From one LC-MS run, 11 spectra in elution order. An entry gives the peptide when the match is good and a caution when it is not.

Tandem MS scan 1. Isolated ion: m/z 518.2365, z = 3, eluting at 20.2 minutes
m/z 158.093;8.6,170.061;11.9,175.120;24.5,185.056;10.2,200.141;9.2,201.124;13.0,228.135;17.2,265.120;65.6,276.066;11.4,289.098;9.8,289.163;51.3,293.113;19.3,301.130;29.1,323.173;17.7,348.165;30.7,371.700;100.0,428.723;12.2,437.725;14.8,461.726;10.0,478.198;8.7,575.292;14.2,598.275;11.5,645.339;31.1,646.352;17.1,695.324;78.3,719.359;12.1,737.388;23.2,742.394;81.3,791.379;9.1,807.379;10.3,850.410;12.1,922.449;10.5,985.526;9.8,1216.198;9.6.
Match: GAC(cam)DGGLNIPHGN(deam)NR, probability 95%; GAC(cam)DGGLNIPHGNN(deam)R, probability 5%
The doubt is over which residue is modified.
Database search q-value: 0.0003; Precursor neutral mass: 1551.688 Da
Ion assignments (top candidate):
y1: 175.12
y2: 289.16
y5: 598.28
y6: 695.32
y6²⁺: 348.17
y8: 922.45
y8²⁺: 461.73
y11²⁺: 575.29
b3: 289.10
y1-NH3: 158.09
y7-NH3: 791.38
GGL internal: 228.14

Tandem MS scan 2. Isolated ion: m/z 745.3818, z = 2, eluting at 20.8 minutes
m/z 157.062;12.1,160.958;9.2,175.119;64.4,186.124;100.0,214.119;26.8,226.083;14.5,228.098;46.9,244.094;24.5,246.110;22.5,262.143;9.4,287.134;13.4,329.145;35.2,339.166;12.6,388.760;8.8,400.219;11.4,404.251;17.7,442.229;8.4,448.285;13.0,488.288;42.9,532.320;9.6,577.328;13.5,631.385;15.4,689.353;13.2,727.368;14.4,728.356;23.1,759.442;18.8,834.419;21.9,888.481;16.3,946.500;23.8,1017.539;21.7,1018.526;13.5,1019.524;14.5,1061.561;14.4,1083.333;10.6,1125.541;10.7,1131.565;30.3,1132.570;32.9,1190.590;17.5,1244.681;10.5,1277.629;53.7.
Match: SSALNEEQVQSGIK, probability 99%
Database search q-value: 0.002; Precursor neutral mass: 1488.749 Da
Ion assignments:
y4: 404.25
y5: 532.32
y6: 631.39
y7: 759.44
y8: 888.48
y9: 1017.54
y10: 1131.57
y11: 1244.68
b3: 246.11
b2-H2O: 157.06
b3-H2O: 228.10
y10 13C: 1132.57

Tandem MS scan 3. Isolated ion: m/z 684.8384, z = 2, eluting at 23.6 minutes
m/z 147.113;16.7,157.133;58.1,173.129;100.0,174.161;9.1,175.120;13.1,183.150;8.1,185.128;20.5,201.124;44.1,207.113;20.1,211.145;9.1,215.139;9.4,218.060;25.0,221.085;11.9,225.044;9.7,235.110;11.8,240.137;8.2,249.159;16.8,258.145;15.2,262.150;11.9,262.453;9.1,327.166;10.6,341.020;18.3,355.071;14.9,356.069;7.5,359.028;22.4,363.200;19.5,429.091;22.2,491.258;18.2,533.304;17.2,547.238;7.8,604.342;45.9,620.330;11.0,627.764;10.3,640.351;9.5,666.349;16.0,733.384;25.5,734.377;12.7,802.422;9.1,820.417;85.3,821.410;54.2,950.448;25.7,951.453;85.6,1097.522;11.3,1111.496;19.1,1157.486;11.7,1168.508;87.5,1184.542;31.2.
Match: AISFESNSGSLEK, probability 99%
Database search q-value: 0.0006; Precursor neutral mass: 1367.662 Da
Ion assignments:
y1: 147.11
y5: 533.30
y6: 620.33
y7: 734.38
y8: 821.41
y9: 950.45
y10: 1097.52
y11: 1184.54
b2: 185.13
y2-H2O: 258.15
a2: 157.13

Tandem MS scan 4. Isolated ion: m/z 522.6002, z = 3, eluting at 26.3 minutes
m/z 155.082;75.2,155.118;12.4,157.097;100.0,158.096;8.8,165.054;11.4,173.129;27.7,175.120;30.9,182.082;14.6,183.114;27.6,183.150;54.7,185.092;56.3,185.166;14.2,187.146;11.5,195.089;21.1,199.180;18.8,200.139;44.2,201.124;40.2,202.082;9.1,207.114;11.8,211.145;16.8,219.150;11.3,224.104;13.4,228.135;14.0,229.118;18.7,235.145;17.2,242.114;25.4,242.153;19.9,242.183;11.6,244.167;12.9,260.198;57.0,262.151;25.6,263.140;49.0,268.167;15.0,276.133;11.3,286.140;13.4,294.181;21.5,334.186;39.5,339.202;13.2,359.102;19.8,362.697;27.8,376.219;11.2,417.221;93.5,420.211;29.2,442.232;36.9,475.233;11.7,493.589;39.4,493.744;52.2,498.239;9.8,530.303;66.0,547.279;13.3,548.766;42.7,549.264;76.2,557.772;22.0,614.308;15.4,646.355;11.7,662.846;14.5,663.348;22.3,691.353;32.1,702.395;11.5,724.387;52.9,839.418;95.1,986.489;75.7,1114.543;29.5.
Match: SPGPIQFN(deam)GHLGNAR, probability 99%
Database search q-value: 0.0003; Precursor neutral mass: 1564.779 Da
Ion assignments:
y1: 175.12
y4: 417.22
y5: 530.30
y6²⁺: 334.19
y7: 724.39
y7²⁺: 362.70
y8: 839.42
y8²⁺: 420.21
y9: 986.49
y9²⁺: 493.74
y10: 1114.54
y10²⁺: 557.77
y11²⁺: 614.31
y12²⁺: 662.85
y12³⁺: 442.23
y13²⁺: 691.35
y14³⁺: 493.59
b2: 185.09
b3: 242.11
y10-NH3²⁺: 549.26
b3-H2O: 224.10
a2: 157.10
PG internal: 155.08
PI-CO internal: 183.15
GH internal: 195.09
PI internal: 211.15
GPI internal: 268.17
QF internal: 276.13
PIQ internal: 339.20
y12²⁺ 13C: 663.35

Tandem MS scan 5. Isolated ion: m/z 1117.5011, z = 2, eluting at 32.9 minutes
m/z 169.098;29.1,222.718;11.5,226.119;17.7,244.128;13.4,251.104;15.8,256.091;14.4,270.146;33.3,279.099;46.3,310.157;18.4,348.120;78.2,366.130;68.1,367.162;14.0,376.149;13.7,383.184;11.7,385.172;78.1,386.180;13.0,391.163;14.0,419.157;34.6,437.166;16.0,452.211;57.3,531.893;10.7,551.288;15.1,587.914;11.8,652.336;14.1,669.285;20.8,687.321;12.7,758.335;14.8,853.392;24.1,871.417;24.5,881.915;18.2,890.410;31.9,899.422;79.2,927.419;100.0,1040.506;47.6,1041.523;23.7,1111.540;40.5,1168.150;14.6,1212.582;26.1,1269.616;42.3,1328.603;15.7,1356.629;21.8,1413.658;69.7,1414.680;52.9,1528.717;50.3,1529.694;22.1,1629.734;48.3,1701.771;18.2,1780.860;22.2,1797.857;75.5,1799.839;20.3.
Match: YDSAPATDGSGTALGWT(ph)VAWK, probability 85%; something else, probability 15%
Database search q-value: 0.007; Precursor neutral mass: 2232.988 Da
Ion assignments:
y7: 927.42
y8: 1040.51
y9: 1111.54
y10: 1212.58
y11: 1269.62
y12: 1356.63
y13: 1413.66
y14: 1528.72
y15: 1629.73
y17: 1797.86
y17²⁺: 899.42
b2: 279.10
b3: 366.13
b4: 437.17
y17-H2O²⁺: 890.41
b3-H2O: 348.12
b4-H2O: 419.16
a2: 251.10
AP internal: 169.10
PAT internal: 270.15
PATD internal: 385.17

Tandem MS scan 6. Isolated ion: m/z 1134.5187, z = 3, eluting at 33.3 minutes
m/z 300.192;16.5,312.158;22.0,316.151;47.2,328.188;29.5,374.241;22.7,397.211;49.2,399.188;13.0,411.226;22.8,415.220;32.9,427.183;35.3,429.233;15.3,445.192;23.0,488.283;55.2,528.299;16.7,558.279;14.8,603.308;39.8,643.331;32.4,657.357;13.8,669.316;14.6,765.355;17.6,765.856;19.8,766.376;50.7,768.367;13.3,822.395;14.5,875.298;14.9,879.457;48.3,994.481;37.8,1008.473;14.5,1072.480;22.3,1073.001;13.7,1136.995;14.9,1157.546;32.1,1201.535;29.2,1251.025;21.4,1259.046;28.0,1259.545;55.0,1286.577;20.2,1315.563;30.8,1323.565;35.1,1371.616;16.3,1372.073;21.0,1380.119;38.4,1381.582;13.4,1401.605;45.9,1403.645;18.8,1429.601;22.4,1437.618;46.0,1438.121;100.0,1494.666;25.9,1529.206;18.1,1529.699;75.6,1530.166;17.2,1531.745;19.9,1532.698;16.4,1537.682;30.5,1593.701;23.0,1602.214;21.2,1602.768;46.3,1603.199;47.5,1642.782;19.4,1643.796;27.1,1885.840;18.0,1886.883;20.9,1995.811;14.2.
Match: VVESLDLEDEEEENEIKDEYDLYDNNLK, probability 99%
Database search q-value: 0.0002; Precursor neutral mass: 3400.534 Da
Ion assignments:
y3: 374.24
y4: 488.28
y5: 603.31
y6: 766.38
y7: 879.46
y8: 994.48
y9: 1157.55
y10: 1286.58
y11: 1401.61
y12: 1529.70
y12²⁺: 765.36
y13: 1642.78
y17²⁺: 1072.48
y18²⁺: 1137.00
y19²⁺: 1201.54
y20²⁺: 1259.05
y21²⁺: 1323.57
y22²⁺: 1380.12
y23²⁺: 1437.62
y25²⁺: 1537.68
y26²⁺: 1602.21
b3: 328.19
b4: 415.22
b5: 528.30
b6: 643.33
y22-NH3²⁺: 1371.62
y26-NH3²⁺: 1593.70
b4-H2O: 397.21
a3: 300.19
VES internal: 316.15
VESL internal: 429.23
ESLD internal: 445.19
y12²⁺ 13C: 765.86
y20²⁺ 13C: 1259.55
y23²⁺ 13C: 1438.12
y13 13C: 1643.80

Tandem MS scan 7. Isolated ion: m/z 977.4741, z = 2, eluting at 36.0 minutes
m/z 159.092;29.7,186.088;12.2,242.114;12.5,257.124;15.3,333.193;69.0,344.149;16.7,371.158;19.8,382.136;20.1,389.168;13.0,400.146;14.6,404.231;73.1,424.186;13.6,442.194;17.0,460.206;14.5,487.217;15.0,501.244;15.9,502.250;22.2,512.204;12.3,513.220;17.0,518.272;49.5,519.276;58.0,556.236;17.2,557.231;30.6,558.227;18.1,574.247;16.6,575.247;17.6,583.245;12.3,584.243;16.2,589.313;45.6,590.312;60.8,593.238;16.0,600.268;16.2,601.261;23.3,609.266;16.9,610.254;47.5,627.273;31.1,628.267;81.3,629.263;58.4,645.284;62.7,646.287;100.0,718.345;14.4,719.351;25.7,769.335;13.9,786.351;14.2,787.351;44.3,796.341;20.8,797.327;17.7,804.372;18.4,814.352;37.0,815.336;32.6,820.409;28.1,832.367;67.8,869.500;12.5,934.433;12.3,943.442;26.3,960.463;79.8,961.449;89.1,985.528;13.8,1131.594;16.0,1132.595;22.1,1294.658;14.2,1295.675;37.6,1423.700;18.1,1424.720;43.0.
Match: ESNSIEYFDK(bio)INIR, probability 30%; something else, probability 70%
Precursor neutral mass: 1952.934 Da
Ion assignments:
y5: 869.50
y7: 1131.59
y8: 1294.66
y9: 1423.70
b4-H2O: 400.15
b5-H2O: 513.22
y7 13C: 1132.60

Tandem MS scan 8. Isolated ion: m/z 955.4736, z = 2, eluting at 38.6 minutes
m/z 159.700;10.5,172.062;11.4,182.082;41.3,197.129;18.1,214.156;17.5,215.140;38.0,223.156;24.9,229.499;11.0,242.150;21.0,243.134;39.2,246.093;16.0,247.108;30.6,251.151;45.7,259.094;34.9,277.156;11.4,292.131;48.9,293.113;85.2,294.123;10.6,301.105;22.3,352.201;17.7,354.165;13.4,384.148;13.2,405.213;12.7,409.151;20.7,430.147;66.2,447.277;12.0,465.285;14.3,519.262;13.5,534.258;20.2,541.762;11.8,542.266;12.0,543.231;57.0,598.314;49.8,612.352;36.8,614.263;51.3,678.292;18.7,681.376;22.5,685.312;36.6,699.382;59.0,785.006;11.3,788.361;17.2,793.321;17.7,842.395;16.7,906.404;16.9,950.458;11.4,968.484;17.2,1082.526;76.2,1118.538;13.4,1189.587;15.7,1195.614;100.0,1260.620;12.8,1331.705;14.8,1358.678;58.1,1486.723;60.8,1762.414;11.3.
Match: HLTIFSPDGNLYQIEY, probability 99%
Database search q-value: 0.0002; Precursor neutral mass: 1908.933 Da
Ion assignments:
y1: 182.08
b2: 251.15
b3: 352.20
b4: 465.29
b5: 612.35
b6: 699.38
b9: 968.48
b10: 1082.53
b10²⁺: 541.76
b11: 1195.61
b11²⁺: 598.31
b12: 1358.68
b13: 1486.72
y2-H2O: 293.11
y4-H2O: 534.26
b4-H2O: 447.28
b6-H2O: 681.38
b9-H2O: 950.46
a2: 223.16
LT-H2O internal: 197.13
QI-CO internal: 214.16
LT internal: 215.14
QI internal: 242.15
IE internal: 243.13
LY internal: 277.16
YQ internal: 292.13
LYQ internal: 405.21
b10²⁺ 13C: 542.27

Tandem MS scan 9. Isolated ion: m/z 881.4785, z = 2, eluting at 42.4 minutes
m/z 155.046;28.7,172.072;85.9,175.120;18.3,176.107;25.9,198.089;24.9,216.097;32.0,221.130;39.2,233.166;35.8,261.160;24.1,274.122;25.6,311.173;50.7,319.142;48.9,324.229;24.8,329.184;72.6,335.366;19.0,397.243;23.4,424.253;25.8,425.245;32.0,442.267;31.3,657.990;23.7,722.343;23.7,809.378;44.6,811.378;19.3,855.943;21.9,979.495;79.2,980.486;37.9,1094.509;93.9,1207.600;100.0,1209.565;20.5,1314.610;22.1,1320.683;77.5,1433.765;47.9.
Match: QSIILLDGISEISW(diox)R, probability 85%; something else, probability 15%
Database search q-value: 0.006; Precursor neutral mass: 1760.942 Da
Ion assignments:
y1: 175.12
y5: 722.34
y6: 809.38
y8: 979.50
y9: 1094.51
y10: 1207.60
y11: 1320.68
y12: 1433.77
b2: 216.10
b3: 329.18
b4: 442.27
b2-H2O: 198.09
b3-H2O: 311.17
b4-H2O: 424.25
b4-NH3: 425.25

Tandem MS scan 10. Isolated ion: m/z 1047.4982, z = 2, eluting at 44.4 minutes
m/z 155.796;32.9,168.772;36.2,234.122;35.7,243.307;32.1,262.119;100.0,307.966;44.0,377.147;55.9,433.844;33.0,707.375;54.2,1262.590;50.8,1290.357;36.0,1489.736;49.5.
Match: NFDVQNIYNFMGFNELK selected as M+1, probability 90%
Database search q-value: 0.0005; Precursor neutral mass: 2092.982 Da (M+1 peak)
Ion assignments:
y6: 707.38
y10: 1262.59
b2: 262.12
b3: 377.15
a2: 234.12

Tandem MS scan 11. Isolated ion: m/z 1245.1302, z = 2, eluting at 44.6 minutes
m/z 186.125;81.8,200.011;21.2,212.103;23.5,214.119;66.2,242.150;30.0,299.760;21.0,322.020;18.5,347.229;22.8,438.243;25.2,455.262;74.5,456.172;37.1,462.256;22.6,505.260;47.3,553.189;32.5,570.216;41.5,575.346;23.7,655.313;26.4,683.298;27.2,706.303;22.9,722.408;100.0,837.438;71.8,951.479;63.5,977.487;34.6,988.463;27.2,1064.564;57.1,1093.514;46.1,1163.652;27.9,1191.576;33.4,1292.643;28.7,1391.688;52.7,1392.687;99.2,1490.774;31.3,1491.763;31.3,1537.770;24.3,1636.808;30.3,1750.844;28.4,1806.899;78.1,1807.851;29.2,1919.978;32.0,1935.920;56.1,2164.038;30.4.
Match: NVLGAVNADVEDEVLNN(deam)FIDSLK, probability 98%
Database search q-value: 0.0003; Precursor neutral mass: 2488.246 Da
Ion assignments:
y3: 347.23
y4: 462.26
y5: 575.35
y6: 722.41
y7: 837.44
y8: 951.48
y9: 1064.56
y15: 1750.84
y17: 1935.92
b2: 214.12
b5: 455.26
a2: 186.13
LGA internal: 242.15

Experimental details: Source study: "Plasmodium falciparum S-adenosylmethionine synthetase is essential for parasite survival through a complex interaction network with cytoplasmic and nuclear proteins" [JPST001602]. Experimental condition: organism: Plasmodium falciparum; strain: NF54; extract: streptavidin pull-down of biotinylated proteins; method: nanoLC-MS/MS Orbitrap Exploris 480 DDA positive mode. Proteins were subjected to digestion with trypsin. Fragmentation technique: HCD.